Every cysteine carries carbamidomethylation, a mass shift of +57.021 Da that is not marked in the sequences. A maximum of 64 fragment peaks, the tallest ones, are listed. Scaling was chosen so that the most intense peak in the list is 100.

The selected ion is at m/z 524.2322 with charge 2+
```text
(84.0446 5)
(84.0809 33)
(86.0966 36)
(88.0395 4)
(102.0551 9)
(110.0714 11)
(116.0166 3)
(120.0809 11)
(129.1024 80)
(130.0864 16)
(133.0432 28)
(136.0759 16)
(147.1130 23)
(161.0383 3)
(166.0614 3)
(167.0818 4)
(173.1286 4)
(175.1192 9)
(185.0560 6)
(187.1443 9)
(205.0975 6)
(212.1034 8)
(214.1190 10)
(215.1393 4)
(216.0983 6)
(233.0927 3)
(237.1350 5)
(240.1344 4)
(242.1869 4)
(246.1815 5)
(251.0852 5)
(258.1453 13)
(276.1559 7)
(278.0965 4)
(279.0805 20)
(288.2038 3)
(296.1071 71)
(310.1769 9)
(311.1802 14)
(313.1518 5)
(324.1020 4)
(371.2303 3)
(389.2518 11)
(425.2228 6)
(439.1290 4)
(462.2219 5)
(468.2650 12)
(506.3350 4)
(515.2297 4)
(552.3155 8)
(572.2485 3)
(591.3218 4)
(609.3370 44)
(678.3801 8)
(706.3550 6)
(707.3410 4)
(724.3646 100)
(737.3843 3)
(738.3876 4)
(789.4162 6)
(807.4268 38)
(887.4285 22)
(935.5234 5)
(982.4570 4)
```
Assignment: T[Phospho]AADGYLTR
Probability correct: 0.45
Runners-up: T[Phospho]ADAGYLTR (0.25)
The peaks leave doubt about the order of one residue pair.
Interpreted peaks, taking the likeliest candidate: y(1) at 175.1192 | y(3) at 389.2518 | y(4) at 552.3155 | y(5) at 609.3370 | y(6) at 724.3646 | y(5)-H2O at 591.3218 | y(6)-H2O at 706.3550 | y(6)-NH3 at 707.3410 | p-H2O²⁺ at 515.2297 | internal LT-CO at 187.1443 | internal LT at 215.1393 | immonium L/I at 86.0966 | immonium D at 88.0395 | immonium Y at 136.0759

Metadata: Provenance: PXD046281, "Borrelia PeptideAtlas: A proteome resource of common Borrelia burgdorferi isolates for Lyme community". The origin of the sample is Borreliella burgdorferi. Conditions of this sample: run type: fraction series; strain: B31-5A4; extract: total proteome, high pH reversed-phase fractionation; fraction: fraction 10.